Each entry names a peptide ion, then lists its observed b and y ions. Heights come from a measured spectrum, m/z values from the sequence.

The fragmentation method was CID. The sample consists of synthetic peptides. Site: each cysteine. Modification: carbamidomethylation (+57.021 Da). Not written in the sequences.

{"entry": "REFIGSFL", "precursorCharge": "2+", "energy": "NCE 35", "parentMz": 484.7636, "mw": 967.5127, "mass_to_charge": [279.170, 286.151, 345.682, 366.202, 419.216, 423.224, 433.219, 536.308, 546.303, 603.325, 683.376, 690.357, 837.425], "RelativeIntensity": [36, 2, 2, 4, 52, 23, 8, 8, 36, 10, 2, 56, 100], "annotation": ["y2", "b2", "b6^2+", "y3", "b7^2+", "y4", "b3", "y5", "b4", "b5", "y6", "b6", "b7"]}

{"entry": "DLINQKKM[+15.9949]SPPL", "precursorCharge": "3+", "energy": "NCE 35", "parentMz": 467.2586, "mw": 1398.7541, "mass_to_charge": [132.102, 229.118, 229.155, 326.207, 342.202, 408.736, 413.239, 420.751, 456.245, 472.765, 494.268, 529.787, 537.784, 560.275, 634.837, 642.871, 688.370, 712.399, 816.465, 840.494, 944.523], "RelativeIntensity": [1, 84, 84, 9, 14, 15, 2, 1, 14, 4, 1, 100, 6, 3, 22, 3, 2, 1, 1, 1, 1], "annotation": ["y1", "b2", "y2", "y3", "b3", "y7^2+", "y4", "b7^2+", "b4", "y8^2+", "b8^2+", "y9^2+", "b9^2+", "y5", "b11^2+", "y11^2+", "y6", "b6", "y7", "b7", "y8"]}

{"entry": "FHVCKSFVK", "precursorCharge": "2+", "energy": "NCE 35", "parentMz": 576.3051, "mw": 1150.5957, "mass_to_charge": [246.181, 285.135, 384.203, 393.250, 434.241, 453.718, 480.282, 502.771, 503.252, 544.234, 608.377, 672.329, 759.361, 768.407, 867.476, 906.429, 1004.535, 1005.497], "RelativeIntensity": [1, 34, 13, 2, 1, 2, 6, 28, 28, 100, 4, 3, 1, 23, 51, 3, 1, 15], "annotation": ["y2", "b2", "b3", "y3", "y7^2+", "b7^2+", "y4", "y8^2+", "b8^2+", "b4", "y5", "b5", "b6", "y6", "y7", "b7", "y8", "b8"]}

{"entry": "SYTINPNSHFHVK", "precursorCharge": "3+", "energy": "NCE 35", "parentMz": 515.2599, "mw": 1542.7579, "mass_to_charge": [147.113, 192.124, 246.181, 251.103, 334.187, 352.150, 377.703, 383.240, 434.725, 465.234, 483.251, 507.736, 530.309, 540.273, 579.277, 581.270, 596.815, 647.339, 649.799, 667.367, 676.330, 699.333, 728.870, 754.399, 790.373, 868.442, 877.405, 965.495, 1079.538, 1192.622], "RelativeIntensity": [1, 1, 1, 20, 2, 4, 1, 1, 1, 1, 15, 1, 1, 21, 1, 1, 16, 100, 1, 2, 1, 4, 1, 1, 1, 1, 1, 1, 1, 1], "annotation": ["y1", "y3^2+", "y2", "b2", "y5^2+", "b3", "y6^2+", "y3", "y7^2+", "b4", "y8^2+", "b9^2+", "y4", "y9^2+", "b5", "b10^2+", "y10^2+", "y11^2+", "b11^2+", "y5", "b6", "b12^2+", "y12^2+", "y6", "b7", "y7", "b8", "y8", "y9", "y10"]}

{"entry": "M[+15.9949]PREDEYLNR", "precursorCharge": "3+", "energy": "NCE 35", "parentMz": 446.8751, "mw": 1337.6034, "mass_to_charge": [145.085, 175.119, 201.627, 245.095, 265.623, 283.158, 289.162, 323.137, 347.680, 387.658, 401.197, 402.246, 405.193, 469.190, 469.714, 525.732, 530.239, 547.765, 565.309, 582.753, 596.291, 645.266, 694.352, 774.309, 809.379, 937.372, 938.421, 1050.456], "RelativeIntensity": [1, 4, 7, 2, 1, 20, 48, 21, 1, 43, 2, 100, 4, 30, 30, 7, 4, 3, 51, 1, 32, 7, 8, 35, 1, 9, 5, 1], "annotation": ["y2^2+", "y1", "y3^2+", "b2", "b4^2+", "y4^2+", "y2", "b5^2+", "y5^2+", "b6^2+", "b3", "y3", "y6^2+", "b7^2+", "y7^2+", "b8^2+", "b4", "y8^2+", "y4", "b9^2+", "y9^2+", "b5", "y5", "b6", "y6", "b7", "y7", "b8"]}

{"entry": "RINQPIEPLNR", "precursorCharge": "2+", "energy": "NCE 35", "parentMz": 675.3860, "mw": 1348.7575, "mass_to_charge": [270.192, 289.162, 305.177, 371.216, 384.235, 402.246, 419.743, 426.240, 474.767, 499.299, 512.294, 531.309, 540.793, 597.336, 609.347, 628.341, 722.431, 741.425, 838.478, 851.473, 948.526, 966.537, 1061.610, 1080.580, 1175.653, 1193.664], "RelativeIntensity": [1, 1, 1, 1, 3, 1, 1, 1, 2, 89, 11, 1, 1, 1, 1, 2, 10, 1, 18, 100, 2, 3, 7, 5, 14, 8], "annotation": ["b2", "y2", "b5^2+", "y6^2+", "b3", "y3", "y7^2+", "b7^2+", "b8^2+", "y4", "b4", "b9^2+", "y9^2+", "y10^2+", "b5", "y5", "b6", "y6", "y7", "b7", "b8", "y8", "b9", "y9", "b10", "y10"]}

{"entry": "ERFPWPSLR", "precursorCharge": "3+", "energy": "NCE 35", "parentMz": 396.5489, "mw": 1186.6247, "mass_to_charge": [175.119, 188.121, 217.113, 236.648, 265.640, 286.151, 288.203, 329.687, 358.679, 375.235, 378.214, 407.206, 433.219, 450.722, 451.748, 472.288, 507.264, 530.272, 658.367, 716.352, 755.420], "RelativeIntensity": [1, 1, 1, 36, 1, 1, 1, 1, 52, 7, 2, 4, 2, 1, 1, 100, 1, 2, 1, 11, 1], "annotation": ["y1", "y3^2+", "b3^2+", "y4^2+", "b4^2+", "b2", "y2", "y5^2+", "b5^2+", "y3", "y6^2+", "b6^2+", "b3", "b7^2+", "y7^2+", "y4", "b8^2+", "b4", "y5", "b5", "y6"]}

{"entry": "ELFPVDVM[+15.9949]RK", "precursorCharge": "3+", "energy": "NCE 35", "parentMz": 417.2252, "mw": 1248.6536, "mass_to_charge": [147.113, 152.111, 243.134, 275.163, 303.214, 332.676, 382.210, 390.202, 430.737, 450.249, 487.255, 504.271, 549.318, 552.281, 560.813, 586.324, 701.350, 763.413, 860.466], "RelativeIntensity": [1, 1, 1, 1, 1, 1, 3, 1, 100, 1, 1, 20, 1, 1, 1, 1, 1, 1, 1], "annotation": ["y1", "y2^2+", "b2", "y4^2+", "y2", "y5^2+", "y6^2+", "b3", "y7^2+", "y3", "b4", "y8^2+", "y4", "b9^2+", "y9^2+", "b5", "b6", "y6", "y7"]}

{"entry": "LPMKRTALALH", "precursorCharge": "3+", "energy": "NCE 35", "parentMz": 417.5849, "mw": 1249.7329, "mass_to_charge": [135.084, 156.077, 211.144, 227.145, 262.663, 269.161, 313.187, 313.694, 340.198, 342.185, 364.218, 391.238, 453.282, 455.285, 456.278, 470.280, 491.797, 520.805, 524.319, 548.339, 569.332, 626.381, 982.587], "RelativeIntensity": [1, 24, 8, 1, 1, 5, 2, 1, 92, 3, 2, 8, 16, 17, 5, 5, 28, 100, 3, 59, 90, 1, 3], "annotation": ["y2^2+", "y1", "b2", "y4^2+", "y5^2+", "y2", "y6^2+", "b5^2+", "y3", "b3", "b6^2+", "y7^2+", "y4", "y8^2+", "b8^2+", "b4", "b9^2+", "y9^2+", "y5", "b10^2+", "y10^2+", "b5", "b9"]}

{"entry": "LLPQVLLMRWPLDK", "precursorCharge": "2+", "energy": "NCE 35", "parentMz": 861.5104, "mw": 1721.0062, "mass_to_charge": [262.140, 324.228, 375.224, 452.287, 472.277, 473.252, 551.355, 586.336, 625.876, 635.871, 658.356, 664.439, 674.402, 699.900, 730.944, 748.426, 777.523, 788.458, 804.968, 814.457, 908.564, 945.497, 1058.582, 1064.665, 1171.666, 1250.744, 1270.734, 1347.797, 1398.793, 1460.881, 1495.845, 1575.908, 1608.929], "RelativeIntensity": [1, 1, 1, 1, 9, 2, 4, 1, 1, 1, 7, 4, 1, 1, 3, 100, 3, 2, 5, 10, 1, 10, 7, 10, 9, 12, 4, 1, 1, 3, 3, 4, 1], "annotation": ["y2", "b3", "y3", "b4", "y4", "y7^2+", "b5", "y9^2+", "b10^2+", "y10^2+", "y5", "b6", "b11^2+", "y11^2+", "b12^2+", "y12^2+", "b7", "b13^2+", "y13^2+", "y6", "b8", "y7", "y8", "b9", "y9", "b10", "y10", "b11", "y11", "b12", "y12", "b13", "y13"]}

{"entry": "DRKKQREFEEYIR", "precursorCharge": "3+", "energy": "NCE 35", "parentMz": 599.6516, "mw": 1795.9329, "mass_to_charge": [175.119, 226.137, 272.135, 288.203, 355.179, 400.230, 406.746, 451.266, 471.267, 493.235, 528.325, 544.802, 571.285, 580.309, 609.323, 635.315, 656.384, 673.844, 699.362, 709.352, 755.376, 763.410, 811.918, 812.485, 841.460, 856.420, 941.528, 985.463, 1141.564, 1269.622, 1509.745], "RelativeIntensity": [11, 3, 9, 4, 1, 4, 19, 38, 14, 2, 7, 7, 13, 42, 20, 13, 11, 60, 21, 9, 73, 100, 83, 83, 1, 24, 1, 20, 1, 1, 1], "annotation": ["y1", "y3^2+", "b2", "y2", "y5^2+", "b3", "b6^2+", "y3", "b7^2+", "y7^2+", "b4", "b8^2+", "y8^2+", "y4", "b9^2+", "y9^2+", "b5", "b10^2+", "y10^2+", "y5", "b11^2+", "y11^2+", "b12^2+", "b6", "y12^2+", "y6", "b7", "y7", "y8", "y9", "b11"]}

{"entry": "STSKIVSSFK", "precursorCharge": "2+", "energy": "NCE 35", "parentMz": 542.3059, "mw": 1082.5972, "mass_to_charge": [189.087, 259.153, 276.119, 284.160, 294.181, 352.203, 381.213, 395.719, 404.750, 448.266, 468.245, 469.253, 498.790, 517.298, 567.314, 616.366, 680.398, 703.398, 790.430, 808.493, 895.525, 937.499, 996.572], "RelativeIntensity": [6, 1, 3, 1, 9, 2, 10, 1, 13, 65, 37, 7, 14, 19, 66, 14, 100, 4, 6, 19, 33, 8, 1], "annotation": ["b2", "b5^2+", "b3", "y5^2+", "y2", "b7^2+", "y3", "b8^2+", "y7^2+", "y8^2+", "y4", "b9^2+", "y9^2+", "b5", "y5", "b6", "y6", "b7", "b8", "y7", "y8", "b9", "y9"]}